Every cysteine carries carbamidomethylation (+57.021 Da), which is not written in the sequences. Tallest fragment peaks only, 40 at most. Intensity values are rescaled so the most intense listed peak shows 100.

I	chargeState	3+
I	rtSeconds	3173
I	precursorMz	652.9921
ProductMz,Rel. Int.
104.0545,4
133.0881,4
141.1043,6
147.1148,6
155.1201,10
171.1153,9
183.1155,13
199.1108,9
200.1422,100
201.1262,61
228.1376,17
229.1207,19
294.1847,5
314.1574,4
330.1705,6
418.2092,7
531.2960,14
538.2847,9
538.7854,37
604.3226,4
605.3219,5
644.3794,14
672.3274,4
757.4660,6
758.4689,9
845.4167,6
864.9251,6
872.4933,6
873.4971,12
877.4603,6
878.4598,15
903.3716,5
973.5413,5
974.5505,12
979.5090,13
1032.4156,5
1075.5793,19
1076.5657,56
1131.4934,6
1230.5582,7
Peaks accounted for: 903.3716 y7 | 1032.4156 y8 +E | 1131.4934 y9 +V | 1230.5582 y10 +V | 672.3274 y11^2 +I | 864.9251 y15^2 | 229.1207 b2 +DL | 201.1262 a2 | 104.0545 imm(M)
Putative peptide: DLGNTLIVVEHDEDTMR
Estimated confidence: 90%
Could also be: n/a
Modified residues: none | Theoretical neutral mass: 1955.9259 Da | Backbone bonds with an ion: 6 of 16 | Order taken from the database: D1-L2, G3-L6, H11-R17
Probable co-eluting peptide: DLTTDLIINER/2 at m/z 651.86, with 330.1705 b3 | 418.2092 y3 | 531.2960 y4 | 644.3794 y5 | 757.4660 y6 | 872.4933 y7 | 973.5413 y8

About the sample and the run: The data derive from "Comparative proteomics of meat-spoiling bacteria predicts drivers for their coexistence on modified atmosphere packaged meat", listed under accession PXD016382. The sample: material: bacterial cells; medium: meat simulation medium; time: exponential growth phase. The peptides result from digestion with trypsin. How were the spectra acquired? On Q Exactive HF-X, using HCD.